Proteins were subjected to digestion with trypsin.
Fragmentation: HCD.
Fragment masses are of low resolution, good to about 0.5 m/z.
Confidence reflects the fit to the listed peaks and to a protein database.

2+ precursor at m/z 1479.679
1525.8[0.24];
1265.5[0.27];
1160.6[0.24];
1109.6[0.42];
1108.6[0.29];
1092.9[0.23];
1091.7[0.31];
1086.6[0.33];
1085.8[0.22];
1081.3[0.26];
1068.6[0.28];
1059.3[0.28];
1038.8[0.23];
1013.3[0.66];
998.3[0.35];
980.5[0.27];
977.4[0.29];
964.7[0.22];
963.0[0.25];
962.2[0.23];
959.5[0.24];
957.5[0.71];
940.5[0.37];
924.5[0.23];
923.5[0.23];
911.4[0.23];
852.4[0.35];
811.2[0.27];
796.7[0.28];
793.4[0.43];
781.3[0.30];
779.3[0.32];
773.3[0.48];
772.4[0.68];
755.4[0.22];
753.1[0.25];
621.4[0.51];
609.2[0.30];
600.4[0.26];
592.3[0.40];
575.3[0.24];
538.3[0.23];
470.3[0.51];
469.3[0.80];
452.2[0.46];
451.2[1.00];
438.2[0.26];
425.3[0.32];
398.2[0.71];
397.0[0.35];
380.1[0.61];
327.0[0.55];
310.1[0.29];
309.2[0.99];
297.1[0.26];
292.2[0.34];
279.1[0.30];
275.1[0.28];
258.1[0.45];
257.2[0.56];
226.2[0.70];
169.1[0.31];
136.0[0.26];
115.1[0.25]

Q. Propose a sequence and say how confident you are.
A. APQTAPSAQQQRPYGYEQGQYGNYQQ
Reliability: confident

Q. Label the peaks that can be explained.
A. b5-H2O (451.2) | b5 (469.3) | b4 (398.2) | y8 (957.5) | y6 (772.4) | y2-H2O (257.2) | b9 (852.4) | b2 (169.1) | b3-H2O (279.1) | y5 (609.2) | b11 (1108.6) | y2 (275.1) | b10 (980.5) | b3 (297.1) | y3 (438.2) | imm Y (136.0) | a6 (538.3) | y6-NH3 (755.4)

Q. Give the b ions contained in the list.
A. b2, b3, b4, b5, b9, b10 and b11.

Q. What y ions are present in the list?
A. y2, y3, y5, y6 and y8.

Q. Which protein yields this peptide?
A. Calcium-responsive transactivator (SS18L1, O75177), residues 371 to 396.